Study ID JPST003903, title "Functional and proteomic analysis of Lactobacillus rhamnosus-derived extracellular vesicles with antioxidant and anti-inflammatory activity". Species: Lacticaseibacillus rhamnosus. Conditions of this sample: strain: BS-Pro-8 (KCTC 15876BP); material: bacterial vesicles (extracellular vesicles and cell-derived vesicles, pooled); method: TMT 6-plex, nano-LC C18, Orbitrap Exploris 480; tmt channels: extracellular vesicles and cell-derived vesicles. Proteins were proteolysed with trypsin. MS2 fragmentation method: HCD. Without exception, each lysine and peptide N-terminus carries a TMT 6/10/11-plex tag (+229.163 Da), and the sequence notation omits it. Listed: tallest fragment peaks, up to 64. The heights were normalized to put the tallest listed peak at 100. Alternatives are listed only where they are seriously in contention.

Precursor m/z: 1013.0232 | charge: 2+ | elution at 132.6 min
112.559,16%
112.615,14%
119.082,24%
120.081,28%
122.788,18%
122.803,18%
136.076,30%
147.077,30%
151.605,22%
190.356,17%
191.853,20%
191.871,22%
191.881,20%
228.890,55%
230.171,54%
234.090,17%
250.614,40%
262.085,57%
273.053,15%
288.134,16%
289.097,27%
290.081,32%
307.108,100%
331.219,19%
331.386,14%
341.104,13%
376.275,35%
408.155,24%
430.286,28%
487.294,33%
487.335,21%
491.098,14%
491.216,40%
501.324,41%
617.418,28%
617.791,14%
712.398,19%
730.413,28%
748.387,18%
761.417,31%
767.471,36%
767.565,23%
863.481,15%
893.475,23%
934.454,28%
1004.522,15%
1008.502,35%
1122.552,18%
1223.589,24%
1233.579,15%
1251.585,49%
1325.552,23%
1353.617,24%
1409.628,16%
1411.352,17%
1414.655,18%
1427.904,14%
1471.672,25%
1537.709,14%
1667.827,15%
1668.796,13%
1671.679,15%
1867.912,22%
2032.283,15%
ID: QENFADEVMDQIK (highly likely, 90%)
Calculated mass: 2024.0290 Da; Intensity explained: 15%; Cleavages seen: 6 of 12; Organism: Lacticaseibacillus rhamnosus
Matched peaks:
y1: 376.275
y3: 617.418
y5: 863.481
y12: 1667.827
b4: 748.387
b6: 934.454
prec-NH3^2: 1004.522
Imm-F: 120.081
tag ion: 230.171